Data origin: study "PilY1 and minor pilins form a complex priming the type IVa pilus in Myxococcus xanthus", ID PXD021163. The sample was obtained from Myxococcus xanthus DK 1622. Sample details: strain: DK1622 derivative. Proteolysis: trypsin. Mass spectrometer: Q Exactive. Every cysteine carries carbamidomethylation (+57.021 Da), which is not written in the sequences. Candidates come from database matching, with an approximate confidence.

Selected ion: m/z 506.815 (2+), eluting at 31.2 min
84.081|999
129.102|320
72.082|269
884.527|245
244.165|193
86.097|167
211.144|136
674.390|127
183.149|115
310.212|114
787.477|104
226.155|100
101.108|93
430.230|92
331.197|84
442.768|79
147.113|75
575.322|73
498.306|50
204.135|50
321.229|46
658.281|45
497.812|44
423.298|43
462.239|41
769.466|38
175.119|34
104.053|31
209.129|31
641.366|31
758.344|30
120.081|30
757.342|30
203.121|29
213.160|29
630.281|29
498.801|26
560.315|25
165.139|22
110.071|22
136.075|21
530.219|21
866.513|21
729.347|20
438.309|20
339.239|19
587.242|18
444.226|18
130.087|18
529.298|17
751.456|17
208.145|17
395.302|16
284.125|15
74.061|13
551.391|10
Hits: {"KPLVIMSPK": "99%"}
Formula: C47H85N11O11S | Calculated mass: 1011.6151 Da | Cleavages seen: 8 of 8 | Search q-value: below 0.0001 | From protein: oxoglutarate dehydrogenase (succinyl-transferring) (sucA, Q1CZK3) | Protein positions: 794-802 | Taxon: Myxococcus xanthus | Precursor neutral mass: 1011.615 Da | Residues the ladder does not order: none
Peak labels: y1 = 147.11; y2 = 244.17; y3 = 331.20; y4 = 462.24; y5 = 575.32; y6 = 674.39; y7 = 787.48; y8 = 884.53; y8(2+) = 442.77; b2 = 226.16; b3 = 339.24; b4 = 438.31; b5 = 551.39; b7 = 769.47; b8 = 866.51; y1-H2O = 129.10; y1-NH3 = 130.09; y4-H2O = 444.23; b2-H2O = 208.15; b2-NH3 = 209.13; b3-H2O = 321.23; b4-NH3(2+) = 211.14; b7-H2O = 751.46; a1 = 101.11; p-H2O(2+) = 497.81; p-NH3(2+) = 498.31; internal-LV = 213.16; internal-PLV = 310.21; internal-PLVI = 423.30; internal-PLVIMS = 641.37; V immonium = 72.08; K-NH3 immonium = 84.08; L/I immonium = 86.10; M immonium = 104.05
Probably mixed in: REEDGAVVMVPEGK [z=3] - y2 = 204.14; y4 = 430.23; y5 = 529.30; b4 = 530.22; b5 = 587.24; b6 = 658.28; b7 = 757.34